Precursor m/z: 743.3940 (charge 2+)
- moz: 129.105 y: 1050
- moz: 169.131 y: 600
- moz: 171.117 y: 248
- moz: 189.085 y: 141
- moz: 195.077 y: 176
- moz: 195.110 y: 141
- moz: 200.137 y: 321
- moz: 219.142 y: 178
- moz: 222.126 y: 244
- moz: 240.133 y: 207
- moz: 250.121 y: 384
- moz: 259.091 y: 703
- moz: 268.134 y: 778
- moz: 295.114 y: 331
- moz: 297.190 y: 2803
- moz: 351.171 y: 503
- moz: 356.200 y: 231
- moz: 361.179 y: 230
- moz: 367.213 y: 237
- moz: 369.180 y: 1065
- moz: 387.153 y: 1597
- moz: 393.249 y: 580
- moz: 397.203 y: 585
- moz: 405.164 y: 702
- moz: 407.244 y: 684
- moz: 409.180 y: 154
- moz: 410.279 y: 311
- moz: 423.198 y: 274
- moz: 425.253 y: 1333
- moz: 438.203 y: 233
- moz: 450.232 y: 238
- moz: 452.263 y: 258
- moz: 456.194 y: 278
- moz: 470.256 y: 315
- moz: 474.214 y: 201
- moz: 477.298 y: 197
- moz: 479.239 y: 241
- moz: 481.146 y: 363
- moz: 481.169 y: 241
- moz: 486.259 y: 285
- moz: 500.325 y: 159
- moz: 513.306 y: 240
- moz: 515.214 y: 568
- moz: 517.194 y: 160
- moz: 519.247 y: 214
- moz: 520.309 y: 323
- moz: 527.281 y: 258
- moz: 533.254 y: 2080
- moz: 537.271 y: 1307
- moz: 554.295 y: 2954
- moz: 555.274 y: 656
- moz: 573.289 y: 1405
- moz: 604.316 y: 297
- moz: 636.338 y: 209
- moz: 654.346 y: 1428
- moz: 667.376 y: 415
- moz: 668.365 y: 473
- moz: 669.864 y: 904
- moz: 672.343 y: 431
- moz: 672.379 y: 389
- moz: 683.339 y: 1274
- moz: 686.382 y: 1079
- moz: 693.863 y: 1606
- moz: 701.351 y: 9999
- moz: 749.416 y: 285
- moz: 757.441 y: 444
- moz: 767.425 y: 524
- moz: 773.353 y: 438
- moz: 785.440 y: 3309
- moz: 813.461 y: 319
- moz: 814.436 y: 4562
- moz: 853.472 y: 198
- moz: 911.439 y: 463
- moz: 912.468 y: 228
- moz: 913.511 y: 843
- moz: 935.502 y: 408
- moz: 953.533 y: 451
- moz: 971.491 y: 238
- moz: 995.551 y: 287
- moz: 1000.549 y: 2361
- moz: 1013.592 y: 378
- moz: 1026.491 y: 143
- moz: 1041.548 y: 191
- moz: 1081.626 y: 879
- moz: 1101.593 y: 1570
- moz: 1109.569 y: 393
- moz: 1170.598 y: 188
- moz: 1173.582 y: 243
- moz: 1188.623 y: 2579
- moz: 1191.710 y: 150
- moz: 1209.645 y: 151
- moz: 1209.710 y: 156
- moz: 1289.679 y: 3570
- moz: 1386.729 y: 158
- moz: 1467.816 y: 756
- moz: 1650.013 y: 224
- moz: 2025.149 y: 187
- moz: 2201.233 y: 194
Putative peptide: VPTSTSVLPAKQEE
ID confidence: very high
Alternatives: none close
PTMs: none
Chemical formula: C64H108N16O24
Share of listed intensity explained: 72%
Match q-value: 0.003
Taxon: Homo sapiens
Observed mass: 1484.773 Da
Annotated peaks: y3 405.164; y4 533.254; y5 604.316; y6 701.351; y7 814.436; y8 913.511; y9 1000.549; y10 1101.593; y11 1188.623; y12 1289.679; y13 1386.729; y13 2+ 693.863; b5 486.259; b6 573.289; b7 672.343; b8 785.440; b10 953.533; b11 1081.626; b12 1209.710; b13 2+ 669.864; y2-H2O 259.091; y3-H2O 387.153; y6-H2O 683.339; y11-H2O 1170.598; y12-H2O 2+ 636.338; b4-H2O 367.213; b6-H2O 555.274; b7-H2O 654.346; b8-H2O 767.425; b10-H2O 935.502; b12-H2O 1191.710; a2 169.131; a8 757.441; int(TS) 189.085; int(AK) 200.137; int(PAK) 297.190; int(LPAK) 410.279; int(PAKQ) 425.253; int(PAKQE) 554.295

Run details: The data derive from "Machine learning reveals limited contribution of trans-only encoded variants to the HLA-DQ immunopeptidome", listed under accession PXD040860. organism=Homo sapiens. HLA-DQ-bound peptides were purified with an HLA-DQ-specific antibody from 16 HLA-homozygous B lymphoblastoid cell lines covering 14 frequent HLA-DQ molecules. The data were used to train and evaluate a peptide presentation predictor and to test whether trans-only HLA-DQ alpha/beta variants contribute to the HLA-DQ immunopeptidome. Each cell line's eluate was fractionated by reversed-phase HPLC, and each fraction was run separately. Keep in mind that nobody digested this sample with a protease before measuring it. Spectra from TripleTOF 5600.